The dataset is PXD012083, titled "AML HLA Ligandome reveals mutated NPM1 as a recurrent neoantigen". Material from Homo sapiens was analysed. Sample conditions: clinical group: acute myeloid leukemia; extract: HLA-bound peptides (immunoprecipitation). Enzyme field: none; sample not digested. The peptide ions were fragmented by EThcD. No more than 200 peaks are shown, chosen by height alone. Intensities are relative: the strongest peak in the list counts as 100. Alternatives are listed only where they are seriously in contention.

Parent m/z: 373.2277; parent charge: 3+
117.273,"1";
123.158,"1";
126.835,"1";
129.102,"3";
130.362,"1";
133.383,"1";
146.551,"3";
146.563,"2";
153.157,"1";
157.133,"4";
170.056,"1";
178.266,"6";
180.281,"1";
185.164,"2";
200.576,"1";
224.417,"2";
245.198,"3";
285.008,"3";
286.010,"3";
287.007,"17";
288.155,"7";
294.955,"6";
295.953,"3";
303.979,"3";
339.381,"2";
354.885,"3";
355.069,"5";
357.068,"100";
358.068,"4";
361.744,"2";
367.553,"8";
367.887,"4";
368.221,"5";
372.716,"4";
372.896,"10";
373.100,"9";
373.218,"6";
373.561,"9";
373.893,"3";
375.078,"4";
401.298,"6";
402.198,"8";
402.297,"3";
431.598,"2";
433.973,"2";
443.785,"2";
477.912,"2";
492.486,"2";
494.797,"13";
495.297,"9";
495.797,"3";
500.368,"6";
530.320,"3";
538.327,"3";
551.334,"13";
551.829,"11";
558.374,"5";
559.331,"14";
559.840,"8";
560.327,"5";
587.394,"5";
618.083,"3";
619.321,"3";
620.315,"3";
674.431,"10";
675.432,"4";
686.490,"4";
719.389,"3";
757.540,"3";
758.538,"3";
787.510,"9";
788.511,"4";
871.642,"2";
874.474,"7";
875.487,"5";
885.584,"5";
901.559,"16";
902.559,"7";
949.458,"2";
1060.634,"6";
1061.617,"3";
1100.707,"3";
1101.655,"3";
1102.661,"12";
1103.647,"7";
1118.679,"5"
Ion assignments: 129.102: y1-H2O | 245.198: c2 | 288.155: int. SSL | 367.553: p-NH3+++ | 367.887: p-NH3+++ M+1 | 368.221: p-NH3+++ M+2 | 401.298: c3 | 402.198: int. SSLN | 494.797: c9++ | 495.297: c9++ M+1 | 495.797: c9++ M+2 | 500.368: c4 | 587.394: c5 | 619.321: z6 | 674.431: c6 | 675.432: c6 M+1 | 719.389: z7+H | 787.510: c7 | 788.511: c7 M+1 | 874.474: z8 | 901.559: c8 | 902.559: c8 M+1
Top hit: KVRVSSLNSK - very high
Theoretical neutral mass: 1116.6615 Da; Error: -0.2 ppm; Explained intensity: 28%; Bonds covered: 8 of 9; From protein: ATP-dependent DNA helicase Q5 (RECQL5, O94762)